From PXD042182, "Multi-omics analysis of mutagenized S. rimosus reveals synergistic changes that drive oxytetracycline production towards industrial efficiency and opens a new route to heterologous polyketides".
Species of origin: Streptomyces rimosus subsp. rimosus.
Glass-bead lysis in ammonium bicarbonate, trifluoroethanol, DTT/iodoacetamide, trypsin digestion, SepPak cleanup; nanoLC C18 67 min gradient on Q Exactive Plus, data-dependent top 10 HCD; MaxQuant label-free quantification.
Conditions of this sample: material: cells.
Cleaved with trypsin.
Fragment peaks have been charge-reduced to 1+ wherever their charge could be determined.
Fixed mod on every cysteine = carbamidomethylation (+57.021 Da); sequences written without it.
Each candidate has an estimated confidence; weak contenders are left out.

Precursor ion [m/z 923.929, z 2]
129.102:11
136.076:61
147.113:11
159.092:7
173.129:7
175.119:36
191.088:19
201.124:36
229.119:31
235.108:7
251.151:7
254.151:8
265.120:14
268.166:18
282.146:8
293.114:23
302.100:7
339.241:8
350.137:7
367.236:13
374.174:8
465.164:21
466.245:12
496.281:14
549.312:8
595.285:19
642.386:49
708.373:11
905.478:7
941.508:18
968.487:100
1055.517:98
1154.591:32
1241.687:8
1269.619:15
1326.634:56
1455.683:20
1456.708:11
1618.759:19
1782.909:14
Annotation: imm. Y = 136.076 | y1+ = 175.119 | a2+ = 201.124 | b2+ = 229.119 | internal-YE-CO = 265.120 | internal-YE = 293.114 | internal-EGD = 302.100 | internal-YEG = 350.137 | b3-H2O+ = 374.174 | internal-YEGD = 465.164 | y3+ = 466.245 | y4+ = 595.285 | y5+ = 708.373 | y7+ = 968.487 | y8+ = 1055.517 | y9+ = 1154.591 | y10+ = 1269.619 | y11+ = 1326.634 | y12+ = 1455.683 | y13+ = 1618.759
Peptide candidates:
1) EVYEGDVSPYIEYQR	0.99
Formula: C83H119N19O29
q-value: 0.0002
Source protein: DUF6879 domain-containing protein (SRIMR7_24965, A0ABY3Z7E4)
Protein positions: 141-155
Taxon: Streptomyces rimosus
Precursor neutral mass: 1845.843 Da